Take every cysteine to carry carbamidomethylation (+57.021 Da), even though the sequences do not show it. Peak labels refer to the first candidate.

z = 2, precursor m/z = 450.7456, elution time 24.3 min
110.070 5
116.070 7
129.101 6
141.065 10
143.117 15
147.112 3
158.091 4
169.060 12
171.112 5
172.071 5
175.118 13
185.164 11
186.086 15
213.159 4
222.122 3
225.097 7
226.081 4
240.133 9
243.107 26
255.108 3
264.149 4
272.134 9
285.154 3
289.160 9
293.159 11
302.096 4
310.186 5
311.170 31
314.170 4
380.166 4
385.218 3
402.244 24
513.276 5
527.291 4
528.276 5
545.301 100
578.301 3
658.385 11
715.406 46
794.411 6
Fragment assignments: {"175.12": "y1", "289.16": "y2", "402.24": "y3", "545.30": "y4", "658.39": "y5", "715.41": "y6", "186.09": "b2", "243.11": "b3", "272.13": "y2-NH3", "385.22": "y3-NH3", "527.29": "y4-H2O", "528.28": "y4-NH3", "264.15": "y4-H2O²⁺", "169.06": "b2-NH3", "225.10": "b3-H2O", "226.08": "b3-NH3", "158.09": "a2", "143.12": "internal GI-CO", "171.11": "internal GI", "172.07": "internal NG", "285.15": "internal NGI", "314.17": "internal GIE(+14.02)"}
Proposed peptides:
- ANGIE(+14.02)LNR	0.90
Modifications: methylation on E5
Elemental formula: C37H65N13O13
Backbone bonds with an ion: 6 of 7
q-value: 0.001
Protein match: Large ribosomal subunit protein bL20 (rplT, A5FP04)
Observed mass: 899.477 Da
Order not shown by the fragments: A1-N2

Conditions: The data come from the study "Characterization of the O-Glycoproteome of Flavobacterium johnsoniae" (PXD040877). This sample is of Flavobacterium johnsoniae UW101 origin. The sample: strain: UW101; material: soluble fraction; extract: SDS-PAGE gel bands, trypsin digest. Digestion was done with trypsin. Instrument | Orbitrap Fusion Lumos.